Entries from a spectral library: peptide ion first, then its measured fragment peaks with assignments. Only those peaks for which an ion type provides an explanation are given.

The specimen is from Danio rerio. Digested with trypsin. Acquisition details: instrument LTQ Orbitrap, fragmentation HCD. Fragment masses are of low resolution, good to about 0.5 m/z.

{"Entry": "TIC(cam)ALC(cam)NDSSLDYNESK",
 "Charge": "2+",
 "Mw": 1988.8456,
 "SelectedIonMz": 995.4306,
 "mass": [147.23, 187.16, 215.17, 234.18, 375.18, 428.24, 446.39, 477.16, 640.17, 641.04, 755.37, 756.31, 868.37, 888.24, 955.37, 956.35, 1042.49, 1157.57, 1271.55, 1272.59, 1431.56, 1432.57, 1544.58, 1545.66, 1615.80],
 "relInt": [29, 83, 31, 31, 67, 58, 47, 70, 46, 24, 63, 22, 40, 25, 61, 30, 71, 48, 100, 24, 86, 47, 56, 21, 19],
 "assignment": ["y1", "a2", "b2", "y2", "b3", "b4-H2O", "b4", "y4", "y5", "y5 isotope", "y6", "y6 isotope", "y7", "y15^2+", "y8", "y8 isotope", "y9", "y10", "y11", "y11 isotope", "y12", "y12 isotope", "y13", "y13 isotope", "y14"]}
Conf.: very high

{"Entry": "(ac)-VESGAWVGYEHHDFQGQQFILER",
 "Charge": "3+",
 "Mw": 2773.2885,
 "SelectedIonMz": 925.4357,
 "mass": [159.03, 175.17, 243.13, 253.09, 271.12, 415.20, 417.19, 486.27, 487.36, 672.28, 677.44, 759.51, 763.76, 827.89, 892.75, 974.15, 990.52, 1002.75, 1052.47, 1118.52, 1119.50, 1145.36, 1209.45, 1253.05, 1265.66, 1317.38, 1380.55, 1517.75],
 "relInt": [5, 9, 27, 5, 24, 12, 8, 25, 8, 10, 5, 8, 6, 10, 9, 13, 12, 81, 69, 7, 5, 60, 42, 100, 10, 13, 8, 5],
 "assignment": ["imm(W)", "y1", "a2", "b2-H2O", "b2", "b4", "y3", "b5", "b5 isotope", "b6", "y5", "y12^2+", "y18^3+", "y13^2+", "y14^2+ or b15^2+", "y15^2+", "y8", "y16^2+", "y17^2+", "y9", "y9 isotope", "y18^2+", "y20^2+", "y21^2+", "y10", "y22^2+", "y11", "y12"]}
Conf.: high

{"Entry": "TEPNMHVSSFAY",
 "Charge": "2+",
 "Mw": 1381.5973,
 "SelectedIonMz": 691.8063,
 "mass": [120.21, 136.11, 165.07, 182.15, 203.16, 231.10, 253.12, 576.91, 682.39, 710.22, 809.35, 896.36, 983.43, 1055.51, 1112.46, 1130.47, 1134.53, 1152.47, 1153.45, 1201.53, 1202.51],
 "relInt": [12, 34, 25, 90, 100, 53, 45, 18, 3, 8, 14, 7, 12, 4, 20, 14, 6, 65, 31, 19, 7],
 "assignment": ["imm(F)", "imm(Y)", "y1-NH3", "y1", "a2", "b2", "y2", "y10^2+", "a6", "b6", "b7", "b8", "b9", "y9", "b10-H2O", "b10", "y10-H2O", "y10", "y10 isotope", "b11", "b11 isotope"]}
Conf.: very high